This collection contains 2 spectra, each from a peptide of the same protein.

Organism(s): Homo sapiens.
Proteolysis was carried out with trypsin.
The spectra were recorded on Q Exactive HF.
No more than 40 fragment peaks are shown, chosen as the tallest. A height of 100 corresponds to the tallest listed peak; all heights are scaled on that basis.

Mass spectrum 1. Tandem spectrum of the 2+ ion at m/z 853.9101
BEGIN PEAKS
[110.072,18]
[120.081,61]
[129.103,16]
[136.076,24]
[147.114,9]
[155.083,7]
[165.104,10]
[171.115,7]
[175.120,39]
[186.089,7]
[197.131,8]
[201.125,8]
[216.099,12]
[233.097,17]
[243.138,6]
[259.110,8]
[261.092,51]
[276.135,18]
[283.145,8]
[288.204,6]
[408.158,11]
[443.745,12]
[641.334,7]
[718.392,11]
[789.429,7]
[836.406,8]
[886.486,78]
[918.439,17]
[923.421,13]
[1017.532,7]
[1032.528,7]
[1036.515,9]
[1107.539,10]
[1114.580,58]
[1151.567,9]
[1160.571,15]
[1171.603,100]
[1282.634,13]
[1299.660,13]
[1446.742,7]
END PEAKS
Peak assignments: y1 +R = 175.120, y6 = 718.392, y7 +A = 789.429, y8 +P = 886.486, y8(2+) = 443.745, y9 +M = 1017.532, y10 +P = 1114.580, y11 +G = 1171.603, y12 +Q = 1299.660, y13 +F = 1446.742, b2 +ME = 261.092, b3 +F = 408.158, y12-17 = 1282.634, y12-18(2+) = 641.334, a2 = 233.097, int. GP = 155.083, int. QG = 186.089, int. FQ = 276.135, imm F = 120.081
Putative peptide: MEFQGPMPAGMLIER, 0.99

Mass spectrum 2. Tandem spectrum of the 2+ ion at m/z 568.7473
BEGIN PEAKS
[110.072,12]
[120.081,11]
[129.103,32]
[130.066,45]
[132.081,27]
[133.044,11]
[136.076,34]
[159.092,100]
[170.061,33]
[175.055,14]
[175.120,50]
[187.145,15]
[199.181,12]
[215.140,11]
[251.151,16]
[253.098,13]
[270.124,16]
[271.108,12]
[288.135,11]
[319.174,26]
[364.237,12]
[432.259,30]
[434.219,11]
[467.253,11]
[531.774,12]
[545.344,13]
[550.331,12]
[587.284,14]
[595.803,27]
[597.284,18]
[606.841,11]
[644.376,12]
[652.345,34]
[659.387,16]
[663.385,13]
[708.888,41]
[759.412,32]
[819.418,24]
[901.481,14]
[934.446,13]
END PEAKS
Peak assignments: y1 +R = 175.120, y3 +GS = 319.174, y4 +L = 432.259, y5 +I = 545.344, y6 +N = 659.387, y7 +C[Carbamidomethyl] = 819.418, y8 +D = 934.446, a1 = 175.055, imm C(cam) = 133.044
Putative peptide: [Acetyl]-C[Carbamidomethyl]DC[Carbamidomethyl]NILGSR, 0.90

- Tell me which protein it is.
  Laminin subunit beta-3 (LAMB3, Q13751).

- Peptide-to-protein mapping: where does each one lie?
  MEFQGPMPAGMLIER (121-135), CDCNILGSR (431-439).

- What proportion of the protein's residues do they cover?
  24 of its 1172 residues (2%).